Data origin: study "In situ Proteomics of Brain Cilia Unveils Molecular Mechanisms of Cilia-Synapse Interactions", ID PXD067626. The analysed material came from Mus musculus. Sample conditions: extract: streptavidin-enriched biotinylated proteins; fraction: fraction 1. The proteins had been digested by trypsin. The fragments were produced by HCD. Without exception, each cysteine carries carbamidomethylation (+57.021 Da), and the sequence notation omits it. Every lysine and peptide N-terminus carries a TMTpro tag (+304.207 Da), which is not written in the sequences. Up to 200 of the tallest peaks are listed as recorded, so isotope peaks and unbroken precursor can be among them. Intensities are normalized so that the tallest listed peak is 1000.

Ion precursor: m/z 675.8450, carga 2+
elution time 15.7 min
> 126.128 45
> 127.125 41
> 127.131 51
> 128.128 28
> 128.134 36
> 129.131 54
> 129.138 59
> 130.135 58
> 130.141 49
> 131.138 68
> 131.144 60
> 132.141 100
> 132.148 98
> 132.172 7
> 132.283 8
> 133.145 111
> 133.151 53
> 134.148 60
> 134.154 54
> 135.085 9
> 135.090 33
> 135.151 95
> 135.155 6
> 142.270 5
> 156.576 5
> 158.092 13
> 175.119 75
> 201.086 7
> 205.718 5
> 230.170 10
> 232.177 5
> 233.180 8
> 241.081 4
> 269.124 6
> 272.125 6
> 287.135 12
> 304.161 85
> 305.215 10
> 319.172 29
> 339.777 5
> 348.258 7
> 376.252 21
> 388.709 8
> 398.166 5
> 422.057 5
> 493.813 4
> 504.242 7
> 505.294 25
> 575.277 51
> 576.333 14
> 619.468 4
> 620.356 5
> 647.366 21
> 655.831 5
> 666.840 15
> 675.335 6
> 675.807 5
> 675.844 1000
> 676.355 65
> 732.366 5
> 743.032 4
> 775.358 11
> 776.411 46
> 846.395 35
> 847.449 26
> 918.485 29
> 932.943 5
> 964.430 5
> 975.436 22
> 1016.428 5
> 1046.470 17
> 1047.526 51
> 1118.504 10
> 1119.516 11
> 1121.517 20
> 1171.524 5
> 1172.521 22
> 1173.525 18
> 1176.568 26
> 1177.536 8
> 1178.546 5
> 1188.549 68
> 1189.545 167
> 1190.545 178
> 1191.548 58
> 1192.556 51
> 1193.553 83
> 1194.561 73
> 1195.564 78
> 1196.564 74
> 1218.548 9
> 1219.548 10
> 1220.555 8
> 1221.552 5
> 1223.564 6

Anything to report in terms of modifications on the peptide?
No, none to report.

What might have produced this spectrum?
AEAAEAAEER, 0.99

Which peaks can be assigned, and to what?
675.844 precursor++, 133.145 tag reporter, 132.141 tag reporter, 132.148 tag reporter, 135.151 tag reporter, 304.161 y2, 175.119 y1, 131.138 tag reporter, 131.144 tag reporter, 134.148 tag reporter, 129.138 tag reporter, 130.135 tag reporter, 129.131 tag reporter, 134.154 tag reporter, 133.151 tag reporter, 1047.526 b8, 127.131 tag reporter, 575.277 y5, 130.141 tag reporter, 776.411 b5, 126.128 tag reporter, 127.125 tag reporter, 128.134 tag reporter, 846.395 y8, 918.485 b7, 128.128 tag reporter, 847.449 b6, 1176.568 b9, 505.294 b2, 975.436 y9, 647.366 b4, 376.252 b1, 666.840 precursor-H2O++, 576.333 b3, 158.092 y1-NH3, 287.135 y2-NH3, 775.358 y7, 305.215 intact tag, 201.086 int. EA, 348.258 a1, 504.242 y4, 272.125 int. EAA, 135.155 tag reporter